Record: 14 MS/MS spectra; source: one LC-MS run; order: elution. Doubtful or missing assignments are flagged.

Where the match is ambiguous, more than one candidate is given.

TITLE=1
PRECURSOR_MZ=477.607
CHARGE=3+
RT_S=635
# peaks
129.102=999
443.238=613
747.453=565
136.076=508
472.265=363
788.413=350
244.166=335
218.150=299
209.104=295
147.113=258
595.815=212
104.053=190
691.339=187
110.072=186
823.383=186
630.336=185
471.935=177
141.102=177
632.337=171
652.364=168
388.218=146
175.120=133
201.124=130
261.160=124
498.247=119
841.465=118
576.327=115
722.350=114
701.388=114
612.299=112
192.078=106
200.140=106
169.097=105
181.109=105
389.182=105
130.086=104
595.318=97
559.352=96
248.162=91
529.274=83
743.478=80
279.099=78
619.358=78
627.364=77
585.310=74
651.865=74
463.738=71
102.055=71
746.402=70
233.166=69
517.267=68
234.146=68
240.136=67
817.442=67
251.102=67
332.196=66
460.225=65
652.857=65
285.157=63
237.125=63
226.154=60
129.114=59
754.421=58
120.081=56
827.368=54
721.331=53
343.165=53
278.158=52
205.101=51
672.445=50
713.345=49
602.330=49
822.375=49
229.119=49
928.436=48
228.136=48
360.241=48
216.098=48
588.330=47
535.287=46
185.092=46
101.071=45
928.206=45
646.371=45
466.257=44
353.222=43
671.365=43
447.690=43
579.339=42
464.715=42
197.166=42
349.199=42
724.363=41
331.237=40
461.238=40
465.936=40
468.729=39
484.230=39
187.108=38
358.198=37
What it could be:
  KIGGESVKPYQPK: medium, 80%
Labelled peaks: y1 = 147.113, y2 = 244.166, y4 = 535.287, y5 = 632.337, y11++ = 595.318, y12++ = 651.865, b7 = 671.365, y1-H2O = 129.102, y1-NH3 = 130.086, y2-H2O = 226.154, b3-H2O++ = 141.102, b11-H2O++ = 585.310, precursor-NH3+++ = 471.935, immonium Q = 101.071, immonium E = 102.055, immonium Y = 136.076

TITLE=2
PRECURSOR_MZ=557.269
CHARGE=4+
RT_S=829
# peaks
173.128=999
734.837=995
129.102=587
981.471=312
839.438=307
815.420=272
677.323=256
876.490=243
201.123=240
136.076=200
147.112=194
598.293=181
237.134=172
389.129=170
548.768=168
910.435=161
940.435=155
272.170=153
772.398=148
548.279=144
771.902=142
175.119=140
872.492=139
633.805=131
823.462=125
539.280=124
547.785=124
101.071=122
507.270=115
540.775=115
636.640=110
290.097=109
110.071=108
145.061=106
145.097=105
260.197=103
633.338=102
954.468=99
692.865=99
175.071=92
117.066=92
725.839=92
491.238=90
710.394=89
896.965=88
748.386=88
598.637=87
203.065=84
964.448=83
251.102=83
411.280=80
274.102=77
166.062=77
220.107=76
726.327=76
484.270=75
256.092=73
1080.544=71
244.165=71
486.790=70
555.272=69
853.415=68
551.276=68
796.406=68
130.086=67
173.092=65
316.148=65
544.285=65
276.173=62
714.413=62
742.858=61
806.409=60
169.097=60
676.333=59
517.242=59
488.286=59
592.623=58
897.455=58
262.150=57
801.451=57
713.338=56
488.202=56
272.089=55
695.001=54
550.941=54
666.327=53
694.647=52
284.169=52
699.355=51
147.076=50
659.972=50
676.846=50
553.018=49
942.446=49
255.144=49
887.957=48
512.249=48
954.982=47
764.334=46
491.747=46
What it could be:
  GSSSDYSSASKSEQWNKLHK: fairly high, 85%
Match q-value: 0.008; Protein match: Carbohydrate binding family 6 (Celly_3114, F0RDX6)
Labelled peaks: y1 = 147.112, y2 = 284.169, y11++ = 692.865, y13++ = 771.902, y14++ = 815.420, y15++ = 896.965, y15+++ = 598.293, y16++ = 954.468, y16+++ = 636.640, b2 = 145.061, y1-H2O = 129.102, y1-NH3 = 130.086, y14-H2O++ = 806.409, y15-H2O++ = 887.957, a2 = 117.066, precursor-NH3++++ = 553.018, immonium Q = 101.071, immonium H = 110.071, immonium Y = 136.076, y13++ isotope = 772.398

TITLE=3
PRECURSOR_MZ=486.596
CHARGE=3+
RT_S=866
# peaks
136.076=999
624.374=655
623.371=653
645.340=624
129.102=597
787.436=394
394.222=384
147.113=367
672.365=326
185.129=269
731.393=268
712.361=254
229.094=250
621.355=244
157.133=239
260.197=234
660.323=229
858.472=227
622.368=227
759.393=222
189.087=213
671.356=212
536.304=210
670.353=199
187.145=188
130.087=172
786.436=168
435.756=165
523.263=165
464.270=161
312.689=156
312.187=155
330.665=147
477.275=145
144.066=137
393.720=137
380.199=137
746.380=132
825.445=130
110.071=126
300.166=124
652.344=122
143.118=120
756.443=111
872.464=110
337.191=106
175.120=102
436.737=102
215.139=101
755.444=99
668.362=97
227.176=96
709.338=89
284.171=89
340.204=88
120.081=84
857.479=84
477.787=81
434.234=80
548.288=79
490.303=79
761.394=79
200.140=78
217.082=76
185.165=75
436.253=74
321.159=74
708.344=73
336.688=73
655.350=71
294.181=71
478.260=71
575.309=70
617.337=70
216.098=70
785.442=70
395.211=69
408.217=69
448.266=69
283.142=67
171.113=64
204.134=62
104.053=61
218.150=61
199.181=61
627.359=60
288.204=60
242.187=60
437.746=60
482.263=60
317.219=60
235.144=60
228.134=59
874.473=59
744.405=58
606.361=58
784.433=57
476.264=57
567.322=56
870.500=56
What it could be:
  DTGITNTKHPVFK: fairly high, 85%
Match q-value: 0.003; Protein match: Two component regulator three Y domain-containing protein (Celly_2441, F0RHJ2)
Labelled peaks: y1 = 147.113, y2 = 294.181, y4 = 490.303, y5 = 627.359, y9++ = 536.304, y11++ = 621.355, b2 = 217.082, y1-H2O = 129.102, y1-NH3 = 130.087, a2 = 189.087, immonium H = 110.071, immonium F = 120.081

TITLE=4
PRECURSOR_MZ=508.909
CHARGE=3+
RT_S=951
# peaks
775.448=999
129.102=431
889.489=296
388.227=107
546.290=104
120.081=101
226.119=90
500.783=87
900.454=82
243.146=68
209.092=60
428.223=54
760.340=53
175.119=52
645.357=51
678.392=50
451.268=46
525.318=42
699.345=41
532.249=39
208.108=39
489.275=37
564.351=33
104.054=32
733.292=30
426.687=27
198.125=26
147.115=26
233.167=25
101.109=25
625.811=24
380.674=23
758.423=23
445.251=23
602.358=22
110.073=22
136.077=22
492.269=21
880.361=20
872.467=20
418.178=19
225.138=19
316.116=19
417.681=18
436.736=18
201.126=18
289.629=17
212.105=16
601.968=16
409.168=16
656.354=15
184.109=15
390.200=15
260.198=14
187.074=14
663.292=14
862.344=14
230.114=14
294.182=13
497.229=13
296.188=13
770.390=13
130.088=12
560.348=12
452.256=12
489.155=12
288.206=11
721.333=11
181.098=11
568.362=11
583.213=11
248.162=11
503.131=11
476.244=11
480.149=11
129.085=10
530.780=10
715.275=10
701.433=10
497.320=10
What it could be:
  GSYHSNSFVGVNEK: fairly high, 90%
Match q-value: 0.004; Protein match: Peptidase S9B dipeptidylpeptidase IV domain protein (Celly_3205, F0REK7)
Labelled peaks: y1 = 147.115, y3 = 390.200, y5 = 546.290, y6 = 645.357, b7 = 733.292, b8 = 880.361, y1-H2O = 129.102, y1-NH3 = 130.088, b7-H2O = 715.275, b8-H2O = 862.344, immonium K = 101.109, immonium H = 110.073, immonium F = 120.081, immonium Y = 136.077

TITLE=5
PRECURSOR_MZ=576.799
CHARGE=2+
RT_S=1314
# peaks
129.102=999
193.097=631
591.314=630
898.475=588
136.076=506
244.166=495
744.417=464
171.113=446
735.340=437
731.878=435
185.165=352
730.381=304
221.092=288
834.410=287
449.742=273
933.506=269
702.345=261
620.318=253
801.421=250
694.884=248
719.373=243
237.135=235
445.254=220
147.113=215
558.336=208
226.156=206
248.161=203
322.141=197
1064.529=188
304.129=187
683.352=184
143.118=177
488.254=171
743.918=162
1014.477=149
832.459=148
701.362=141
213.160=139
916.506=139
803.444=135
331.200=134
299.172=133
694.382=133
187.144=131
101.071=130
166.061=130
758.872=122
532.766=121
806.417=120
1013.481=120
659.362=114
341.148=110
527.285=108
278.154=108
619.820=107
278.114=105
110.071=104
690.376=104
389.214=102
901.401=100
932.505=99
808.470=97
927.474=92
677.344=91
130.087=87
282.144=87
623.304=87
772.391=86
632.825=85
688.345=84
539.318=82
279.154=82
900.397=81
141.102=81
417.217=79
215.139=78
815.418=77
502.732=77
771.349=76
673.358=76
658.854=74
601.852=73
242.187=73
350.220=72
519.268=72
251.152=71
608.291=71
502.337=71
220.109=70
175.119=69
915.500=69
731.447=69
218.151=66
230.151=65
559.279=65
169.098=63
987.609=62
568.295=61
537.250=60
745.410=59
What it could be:
  GYELNTNITK: low, 55%
Labelled peaks: y1 = 147.113, y2 = 248.161, y6 = 690.376, y8 = 932.505, b2 = 221.092, y1-H2O = 129.102, y1-NH3 = 130.087, y2-H2O = 230.151, y6-NH3 = 673.358, a2 = 193.097, a3 = 322.141, immonium Y = 136.076
Probably mixed in: GYTIQPYSPK/2 at m/z 577.30, with y2 = 244.166, y3 = 331.200, y5 = 591.314, y6 = 719.373, y7 = 832.459, y8 = 933.506

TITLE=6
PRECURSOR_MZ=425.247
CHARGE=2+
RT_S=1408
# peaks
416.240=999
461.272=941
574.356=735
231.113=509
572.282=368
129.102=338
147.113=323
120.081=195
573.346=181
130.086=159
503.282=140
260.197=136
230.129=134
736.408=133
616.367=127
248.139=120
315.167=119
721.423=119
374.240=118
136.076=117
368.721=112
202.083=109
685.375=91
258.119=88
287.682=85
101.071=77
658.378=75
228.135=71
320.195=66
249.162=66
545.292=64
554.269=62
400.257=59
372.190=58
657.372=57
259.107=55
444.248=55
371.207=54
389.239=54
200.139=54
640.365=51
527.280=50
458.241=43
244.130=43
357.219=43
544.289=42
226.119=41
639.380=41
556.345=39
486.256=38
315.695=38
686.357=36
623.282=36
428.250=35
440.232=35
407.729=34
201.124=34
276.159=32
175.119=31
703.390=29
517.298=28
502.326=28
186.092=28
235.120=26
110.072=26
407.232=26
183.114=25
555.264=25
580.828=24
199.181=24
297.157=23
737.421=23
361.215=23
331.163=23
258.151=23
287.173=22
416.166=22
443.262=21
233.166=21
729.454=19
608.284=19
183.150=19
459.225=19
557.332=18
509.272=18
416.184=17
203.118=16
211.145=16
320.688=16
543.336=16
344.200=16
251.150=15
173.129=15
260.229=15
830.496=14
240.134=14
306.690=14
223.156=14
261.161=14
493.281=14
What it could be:
  QFLSNIK: high, 99%
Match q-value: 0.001; Protein match: Chorismate synthase (aroC, F0RBJ0)
Labelled peaks: y1 = 147.113, y2 = 260.197, y3 = 374.240, y4 = 461.272, y5 = 574.356, y5++ = 287.682, y6 = 721.423, y6++ = 361.215, y1-H2O = 129.102, y1-NH3 = 130.086, y4-H2O = 443.262, y4-NH3 = 444.248, y5-H2O = 556.345, y5-NH3 = 557.332, b2-NH3 = 259.107, b3-H2O = 371.207, b3-NH3 = 372.190, b4-H2O = 458.241, b4-NH3 = 459.225, b5-H2O = 572.282, b6-NH3 = 686.357, a1 = 101.071, a2 = 248.139, precursor-H2O++ = 416.240, internal LS-CO = 173.129, internal LS-H2O = 183.114, internal NI-CO = 200.139, internal LS = 201.124, internal SN = 202.083, internal NI = 228.135, internal FL-CO = 233.166, internal FL = 261.161, internal LSN-H2O = 297.157, internal LSN = 315.167, internal LSNI = 428.250, immonium F = 120.081

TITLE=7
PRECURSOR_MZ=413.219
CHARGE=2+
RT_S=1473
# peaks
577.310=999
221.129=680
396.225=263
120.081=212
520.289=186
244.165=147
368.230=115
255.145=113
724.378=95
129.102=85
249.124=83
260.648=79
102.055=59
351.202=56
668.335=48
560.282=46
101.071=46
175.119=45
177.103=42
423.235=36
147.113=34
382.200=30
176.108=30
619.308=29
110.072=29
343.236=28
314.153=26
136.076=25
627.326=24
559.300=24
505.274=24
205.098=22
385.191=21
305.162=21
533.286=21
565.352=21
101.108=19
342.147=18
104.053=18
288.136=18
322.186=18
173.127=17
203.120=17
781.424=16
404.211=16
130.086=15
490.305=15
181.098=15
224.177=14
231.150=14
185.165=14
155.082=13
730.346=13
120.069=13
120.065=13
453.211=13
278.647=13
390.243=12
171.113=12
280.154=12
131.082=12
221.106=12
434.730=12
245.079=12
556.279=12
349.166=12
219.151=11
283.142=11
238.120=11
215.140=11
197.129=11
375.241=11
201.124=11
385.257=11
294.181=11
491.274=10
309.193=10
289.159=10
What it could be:
  TFFGPTR: very low, 30%
Labelled peaks: y1 = 175.119, y5 = 577.310, y5++ = 289.159, y6 = 724.378, b2 = 249.124, b4 = 453.211, y5-H2O = 559.300, y5-NH3 = 560.282, y5-H2O++ = 280.154, a2 = 221.129, precursor-H2O++ = 404.211, internal GP = 155.082, internal FG-CO = 177.103, internal FG = 205.098, immonium F = 120.081

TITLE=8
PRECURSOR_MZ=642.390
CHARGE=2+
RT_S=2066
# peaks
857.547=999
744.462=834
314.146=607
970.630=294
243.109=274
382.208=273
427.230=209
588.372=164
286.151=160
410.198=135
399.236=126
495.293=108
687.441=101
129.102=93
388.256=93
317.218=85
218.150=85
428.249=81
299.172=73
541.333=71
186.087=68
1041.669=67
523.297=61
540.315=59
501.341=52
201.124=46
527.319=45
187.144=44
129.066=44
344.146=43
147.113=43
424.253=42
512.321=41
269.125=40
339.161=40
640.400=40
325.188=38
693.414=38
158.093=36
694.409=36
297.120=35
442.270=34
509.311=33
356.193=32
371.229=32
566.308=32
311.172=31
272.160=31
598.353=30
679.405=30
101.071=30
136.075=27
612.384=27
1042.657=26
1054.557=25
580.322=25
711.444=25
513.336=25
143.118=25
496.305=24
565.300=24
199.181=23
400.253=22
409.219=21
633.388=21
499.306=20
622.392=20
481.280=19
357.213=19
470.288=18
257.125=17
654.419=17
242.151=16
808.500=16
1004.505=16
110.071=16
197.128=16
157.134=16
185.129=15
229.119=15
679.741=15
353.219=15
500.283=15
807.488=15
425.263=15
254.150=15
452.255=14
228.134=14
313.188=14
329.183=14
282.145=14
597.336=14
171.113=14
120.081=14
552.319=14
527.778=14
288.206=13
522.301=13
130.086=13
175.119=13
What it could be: unassigned

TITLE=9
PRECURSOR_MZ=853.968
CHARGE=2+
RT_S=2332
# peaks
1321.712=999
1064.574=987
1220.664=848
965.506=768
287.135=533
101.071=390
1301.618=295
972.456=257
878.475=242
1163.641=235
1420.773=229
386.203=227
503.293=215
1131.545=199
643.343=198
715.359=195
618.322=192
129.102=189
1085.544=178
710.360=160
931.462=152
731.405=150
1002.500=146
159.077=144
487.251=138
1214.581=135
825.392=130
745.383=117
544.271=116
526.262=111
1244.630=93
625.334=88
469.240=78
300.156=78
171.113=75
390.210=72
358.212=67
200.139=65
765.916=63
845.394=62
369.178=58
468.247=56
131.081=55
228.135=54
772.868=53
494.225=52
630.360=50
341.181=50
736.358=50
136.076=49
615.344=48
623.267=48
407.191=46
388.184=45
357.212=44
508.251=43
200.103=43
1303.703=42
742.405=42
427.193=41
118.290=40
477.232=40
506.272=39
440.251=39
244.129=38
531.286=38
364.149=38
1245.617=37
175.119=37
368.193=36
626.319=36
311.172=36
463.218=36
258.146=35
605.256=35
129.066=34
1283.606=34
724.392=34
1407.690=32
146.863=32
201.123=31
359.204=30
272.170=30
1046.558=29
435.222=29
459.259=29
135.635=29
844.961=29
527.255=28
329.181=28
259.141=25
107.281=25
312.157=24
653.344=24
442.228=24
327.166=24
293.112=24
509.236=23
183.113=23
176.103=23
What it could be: unassigned
Part of the spectrum fits: YDKSELFDGFFSPR/2 at m/z 854.41, with y1 = 175.119, y2 = 272.170, y3 = 359.204, b3 = 407.191, b4 = 494.225, y4 = 506.272, b5 = 623.267, y5 = 653.344, y6 = 710.360, y7 = 825.392, y8 = 972.456, y9 = 1085.544, y10 = 1214.581, y11 = 1301.618

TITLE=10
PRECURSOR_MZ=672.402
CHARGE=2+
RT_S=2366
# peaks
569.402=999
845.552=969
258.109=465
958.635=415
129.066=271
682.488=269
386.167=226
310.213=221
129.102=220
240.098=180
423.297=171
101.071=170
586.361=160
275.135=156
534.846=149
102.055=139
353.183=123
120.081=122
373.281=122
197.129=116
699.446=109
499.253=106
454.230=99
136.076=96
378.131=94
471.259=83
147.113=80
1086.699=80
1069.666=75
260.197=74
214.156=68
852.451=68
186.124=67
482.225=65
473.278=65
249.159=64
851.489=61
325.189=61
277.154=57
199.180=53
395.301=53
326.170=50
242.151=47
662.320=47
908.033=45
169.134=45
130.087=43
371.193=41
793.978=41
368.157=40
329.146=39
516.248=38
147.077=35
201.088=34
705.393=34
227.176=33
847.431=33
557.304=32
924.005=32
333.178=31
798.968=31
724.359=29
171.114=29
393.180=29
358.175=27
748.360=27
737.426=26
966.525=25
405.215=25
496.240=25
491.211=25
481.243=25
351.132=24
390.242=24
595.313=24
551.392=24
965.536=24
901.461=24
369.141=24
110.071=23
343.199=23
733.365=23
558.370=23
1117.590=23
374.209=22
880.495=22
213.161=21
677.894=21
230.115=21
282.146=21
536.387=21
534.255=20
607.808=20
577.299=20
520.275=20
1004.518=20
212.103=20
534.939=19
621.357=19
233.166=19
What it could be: unidentified

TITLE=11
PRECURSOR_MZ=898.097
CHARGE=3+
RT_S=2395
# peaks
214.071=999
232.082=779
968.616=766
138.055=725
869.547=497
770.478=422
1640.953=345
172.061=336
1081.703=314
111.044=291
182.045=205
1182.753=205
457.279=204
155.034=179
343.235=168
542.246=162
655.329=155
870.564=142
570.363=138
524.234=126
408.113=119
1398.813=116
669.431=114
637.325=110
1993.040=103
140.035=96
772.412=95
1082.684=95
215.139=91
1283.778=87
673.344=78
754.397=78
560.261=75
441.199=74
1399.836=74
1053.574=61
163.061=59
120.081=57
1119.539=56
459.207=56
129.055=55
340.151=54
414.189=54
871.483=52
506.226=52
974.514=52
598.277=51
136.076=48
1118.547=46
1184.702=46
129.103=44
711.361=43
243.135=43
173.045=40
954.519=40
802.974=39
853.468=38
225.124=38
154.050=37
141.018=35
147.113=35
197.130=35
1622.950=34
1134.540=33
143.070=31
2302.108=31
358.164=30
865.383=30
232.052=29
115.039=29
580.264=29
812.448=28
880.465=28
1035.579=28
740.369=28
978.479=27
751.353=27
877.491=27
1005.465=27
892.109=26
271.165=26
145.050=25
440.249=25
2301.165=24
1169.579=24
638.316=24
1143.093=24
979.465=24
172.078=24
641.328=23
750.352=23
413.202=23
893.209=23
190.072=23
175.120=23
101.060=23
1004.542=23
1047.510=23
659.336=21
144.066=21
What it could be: none found

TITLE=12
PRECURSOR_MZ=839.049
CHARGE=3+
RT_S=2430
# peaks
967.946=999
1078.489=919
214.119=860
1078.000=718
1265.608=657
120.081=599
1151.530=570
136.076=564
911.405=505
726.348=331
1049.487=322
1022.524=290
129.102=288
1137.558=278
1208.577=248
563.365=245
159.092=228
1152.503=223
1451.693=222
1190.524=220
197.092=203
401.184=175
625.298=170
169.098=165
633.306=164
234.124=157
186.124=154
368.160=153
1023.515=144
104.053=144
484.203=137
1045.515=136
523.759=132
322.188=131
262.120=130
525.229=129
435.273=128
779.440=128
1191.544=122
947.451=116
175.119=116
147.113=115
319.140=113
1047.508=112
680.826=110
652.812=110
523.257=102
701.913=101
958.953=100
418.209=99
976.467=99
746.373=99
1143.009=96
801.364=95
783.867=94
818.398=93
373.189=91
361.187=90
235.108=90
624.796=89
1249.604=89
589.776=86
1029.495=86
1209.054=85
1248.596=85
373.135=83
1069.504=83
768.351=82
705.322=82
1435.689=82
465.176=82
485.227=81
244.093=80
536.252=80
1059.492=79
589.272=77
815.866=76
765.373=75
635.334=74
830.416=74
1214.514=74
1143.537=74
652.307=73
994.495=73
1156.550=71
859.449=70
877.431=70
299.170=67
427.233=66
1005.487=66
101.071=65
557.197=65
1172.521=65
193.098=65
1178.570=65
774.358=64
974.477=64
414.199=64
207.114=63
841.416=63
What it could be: none found

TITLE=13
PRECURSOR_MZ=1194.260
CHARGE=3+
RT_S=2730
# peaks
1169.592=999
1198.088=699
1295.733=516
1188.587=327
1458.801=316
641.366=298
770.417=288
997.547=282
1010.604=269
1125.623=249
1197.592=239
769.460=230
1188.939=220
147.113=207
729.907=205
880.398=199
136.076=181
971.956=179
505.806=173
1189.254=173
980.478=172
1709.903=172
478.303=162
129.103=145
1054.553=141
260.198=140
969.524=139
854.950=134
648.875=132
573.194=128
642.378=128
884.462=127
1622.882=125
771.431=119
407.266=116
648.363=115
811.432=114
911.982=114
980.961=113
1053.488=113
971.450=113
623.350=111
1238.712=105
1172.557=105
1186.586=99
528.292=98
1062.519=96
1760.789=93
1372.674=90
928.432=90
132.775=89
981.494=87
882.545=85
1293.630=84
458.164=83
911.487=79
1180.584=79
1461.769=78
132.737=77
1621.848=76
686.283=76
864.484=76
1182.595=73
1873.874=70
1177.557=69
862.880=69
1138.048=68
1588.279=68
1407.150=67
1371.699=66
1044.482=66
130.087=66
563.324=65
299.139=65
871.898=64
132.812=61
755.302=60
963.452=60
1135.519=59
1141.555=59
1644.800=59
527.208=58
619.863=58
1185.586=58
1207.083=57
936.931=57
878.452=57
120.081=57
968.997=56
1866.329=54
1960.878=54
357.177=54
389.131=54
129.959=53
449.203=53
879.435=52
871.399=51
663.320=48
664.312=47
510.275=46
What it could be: unidentified

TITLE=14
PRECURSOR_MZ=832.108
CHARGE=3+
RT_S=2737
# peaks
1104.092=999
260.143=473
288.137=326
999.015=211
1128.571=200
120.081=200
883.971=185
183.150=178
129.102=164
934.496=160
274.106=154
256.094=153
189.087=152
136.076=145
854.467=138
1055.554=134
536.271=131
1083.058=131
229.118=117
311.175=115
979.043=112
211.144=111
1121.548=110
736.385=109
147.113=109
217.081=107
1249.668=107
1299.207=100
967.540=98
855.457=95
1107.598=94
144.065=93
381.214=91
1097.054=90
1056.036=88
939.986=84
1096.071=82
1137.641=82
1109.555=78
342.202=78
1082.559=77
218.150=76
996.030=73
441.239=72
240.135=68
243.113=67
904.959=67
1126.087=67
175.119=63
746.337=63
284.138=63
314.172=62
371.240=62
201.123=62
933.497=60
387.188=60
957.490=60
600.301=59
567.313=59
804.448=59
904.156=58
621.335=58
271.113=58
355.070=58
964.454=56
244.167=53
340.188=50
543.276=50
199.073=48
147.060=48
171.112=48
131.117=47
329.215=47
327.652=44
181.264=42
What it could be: unknown

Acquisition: Organisms in this study: Cellulophaga lytica and Pseudosulfitobacter pseudonitzschiae. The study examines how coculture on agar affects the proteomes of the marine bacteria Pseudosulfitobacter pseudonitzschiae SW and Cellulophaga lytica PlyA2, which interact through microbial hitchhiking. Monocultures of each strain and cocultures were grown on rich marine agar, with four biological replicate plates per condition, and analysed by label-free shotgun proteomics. The protease used was trypsin. Peptides were fragmented with HCD and the spectra were recorded on Orbitrap Exploris 480.